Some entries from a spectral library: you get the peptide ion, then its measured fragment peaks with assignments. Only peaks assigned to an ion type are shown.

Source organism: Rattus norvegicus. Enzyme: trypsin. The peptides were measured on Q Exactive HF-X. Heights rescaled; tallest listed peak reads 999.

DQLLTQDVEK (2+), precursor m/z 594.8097
215.140	266	internal-LT
216.100	66	a2
226.080	111	b2-H2O
227.070	213	b2-NH3
242.150	22	internal-QL
244.090	999	b2
258.140	80	y2-H2O
276.160	85	y2
339.170	45	b3-H2O
340.150	48	b3-NH3
343.160	30	internal-QDV
345.140	135	internal-TQD
357.180	229	b3
375.220	103	y3
490.250	116	y4
553.300	25	b5-H2O
600.300	22	y5-H2O
601.290	52	y5-NH3
618.310	107	y5
701.350	26	y6-H2O
719.350	660	y6
814.430	45	y7-H2O
832.440	351	y7
927.520	21	y8-H2O
945.530	269	y8
Reliability: 99%